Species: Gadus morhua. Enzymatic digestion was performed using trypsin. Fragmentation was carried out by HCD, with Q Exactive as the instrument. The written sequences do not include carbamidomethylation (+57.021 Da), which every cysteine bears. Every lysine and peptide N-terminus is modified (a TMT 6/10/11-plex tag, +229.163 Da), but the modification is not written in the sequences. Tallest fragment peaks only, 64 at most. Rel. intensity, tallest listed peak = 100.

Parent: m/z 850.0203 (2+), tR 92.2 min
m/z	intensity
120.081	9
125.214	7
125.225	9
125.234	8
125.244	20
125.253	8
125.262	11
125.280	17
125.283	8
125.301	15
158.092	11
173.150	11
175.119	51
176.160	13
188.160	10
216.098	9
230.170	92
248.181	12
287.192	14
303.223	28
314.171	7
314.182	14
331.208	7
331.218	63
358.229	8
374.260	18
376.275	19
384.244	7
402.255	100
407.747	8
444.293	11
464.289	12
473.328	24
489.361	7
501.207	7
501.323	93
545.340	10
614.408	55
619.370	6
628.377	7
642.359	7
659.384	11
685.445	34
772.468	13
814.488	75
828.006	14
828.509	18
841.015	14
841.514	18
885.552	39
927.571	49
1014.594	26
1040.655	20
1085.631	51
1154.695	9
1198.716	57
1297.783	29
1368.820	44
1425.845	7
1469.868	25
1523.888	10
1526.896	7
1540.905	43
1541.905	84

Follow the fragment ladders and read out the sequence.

Charge 2+ and m/z 850.0203 put the neutral mass of the precursor at 1698.026 Da.

The y ladder begins at 19.018 (water plus a proton) and is read from the C-terminus:
y1 175.119: +156.101 = R
y 331.208: +156.089 = a gap consistent with R, or G + V
y 444.293: +113.085 = L/I
y 545.340: +101.047 = T
y 659.384: +114.044 = N
y 772.468: +113.084 = L/I
y 885.552: +113.084 = L/I
y 1014.594: +129.042 = E
y 1085.631: +71.037 = A
y 1198.716: +113.085 = L/I
y 1297.783: +99.067 = V
Remaining mass between the last y ion and MH+: 401.25 = a gap consistent with A + T, after taking off the terminal +229.16

b ladder from the N-terminus, baseline proton = 1.007:
b1 331.218: +330.211 = T with the terminal +229.16
b2 402.255: +71.037 = A
b3 501.323: +99.068 = V
b4 614.408: +113.085 = L/I
b5 685.445: +71.037 = A
b6 814.488: +129.043 = E
b7 927.571: +113.083 = L/I
b8 1040.655: +113.084 = L/I
b9 1154.695: +114.040 = N
b11 1368.820: +214.125 = a gap consistent with L/I + T
b12 1425.845: +57.025 = G
Subtract the last b ion from the whole peptide (MH+, less water): 255.18 = a gap consistent with R + V

The complement of y 175.119 lies 99.08 from b 1425.845: V

The match is TAVLAELLNTLGVR (calculated mass 1698.024 Da). Telling L from I takes more than these masses.

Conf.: very strong, 99%
Ions assigned: 158.092 is y1-17, 175.119 is y1, 216.098 is int. NT, 230.170 is tag ion, 303.223 is a1, 314.171 is int. LAE, 314.182 is y3-17, 331.208 is y3, 331.218 is b1, 374.260 is a2, 384.244 is b2-18, 402.255 is b2, 444.293 is y4, 473.328 is a3, 501.323 is b3, 545.340 is y5, 614.408 is b4, 642.359 is y6-17, 659.384 is y6, 685.445 is b5, 772.468 is y7, 814.488 is b6, 841.015 is p-18(2+), 841.514 is p-18(2+)+i, 885.552 is y8, 927.571 is b7, 1014.594 is y9, 1040.655 is b8, 1085.631 is y10, 1154.695 is b9, 1198.716 is y11, 1297.783 is y12, 1368.820 is b11, 1425.845 is b12